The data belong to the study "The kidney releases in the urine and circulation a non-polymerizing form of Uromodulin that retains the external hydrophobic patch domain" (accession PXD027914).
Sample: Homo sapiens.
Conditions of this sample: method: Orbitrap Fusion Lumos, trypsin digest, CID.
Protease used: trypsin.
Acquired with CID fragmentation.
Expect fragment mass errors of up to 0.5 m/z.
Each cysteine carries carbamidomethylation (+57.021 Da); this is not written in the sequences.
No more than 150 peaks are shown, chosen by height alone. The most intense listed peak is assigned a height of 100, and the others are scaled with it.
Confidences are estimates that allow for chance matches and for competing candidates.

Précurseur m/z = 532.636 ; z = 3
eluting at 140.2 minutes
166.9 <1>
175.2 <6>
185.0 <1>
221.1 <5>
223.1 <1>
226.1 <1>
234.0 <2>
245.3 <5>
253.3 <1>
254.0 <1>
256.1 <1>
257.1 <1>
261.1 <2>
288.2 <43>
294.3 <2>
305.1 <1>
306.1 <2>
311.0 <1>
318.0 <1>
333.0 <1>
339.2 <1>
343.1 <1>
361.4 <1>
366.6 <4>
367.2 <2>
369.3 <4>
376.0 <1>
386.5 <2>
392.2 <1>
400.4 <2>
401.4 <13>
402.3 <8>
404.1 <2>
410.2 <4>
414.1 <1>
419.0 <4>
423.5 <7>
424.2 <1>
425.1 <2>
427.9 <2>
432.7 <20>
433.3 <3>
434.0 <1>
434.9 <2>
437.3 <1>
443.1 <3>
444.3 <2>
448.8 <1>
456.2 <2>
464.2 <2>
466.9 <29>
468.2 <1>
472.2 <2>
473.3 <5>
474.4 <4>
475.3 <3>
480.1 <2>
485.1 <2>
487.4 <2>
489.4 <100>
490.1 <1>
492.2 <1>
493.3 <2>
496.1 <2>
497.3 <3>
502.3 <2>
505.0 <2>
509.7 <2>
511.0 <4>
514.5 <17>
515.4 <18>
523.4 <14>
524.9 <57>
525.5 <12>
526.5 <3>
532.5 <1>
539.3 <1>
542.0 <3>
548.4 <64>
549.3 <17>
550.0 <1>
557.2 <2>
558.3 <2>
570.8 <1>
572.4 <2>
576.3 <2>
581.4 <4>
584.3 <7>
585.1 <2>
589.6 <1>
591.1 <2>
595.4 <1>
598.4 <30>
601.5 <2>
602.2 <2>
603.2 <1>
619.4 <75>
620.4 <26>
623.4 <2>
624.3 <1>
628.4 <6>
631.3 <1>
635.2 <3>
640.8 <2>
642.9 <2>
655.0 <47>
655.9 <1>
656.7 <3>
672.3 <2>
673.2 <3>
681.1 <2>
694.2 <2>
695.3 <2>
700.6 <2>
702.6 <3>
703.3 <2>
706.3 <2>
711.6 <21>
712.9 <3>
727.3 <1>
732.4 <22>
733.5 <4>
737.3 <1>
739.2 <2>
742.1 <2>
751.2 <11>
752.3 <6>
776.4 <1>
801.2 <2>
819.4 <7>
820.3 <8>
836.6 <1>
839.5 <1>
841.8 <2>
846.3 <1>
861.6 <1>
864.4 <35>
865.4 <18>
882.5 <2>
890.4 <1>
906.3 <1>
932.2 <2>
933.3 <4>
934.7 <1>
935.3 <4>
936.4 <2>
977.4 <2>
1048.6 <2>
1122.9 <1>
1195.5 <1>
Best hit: SSLIALTAHN(deam)WLLR (30%); else anything else (70%)
Labelled peaks:
ion	m/z
y2 or b3	288.2
y3 or b4	401.4
y10++ or b11++	598.4
y11++ or b12++	655.0
y12++ or b13++	711.6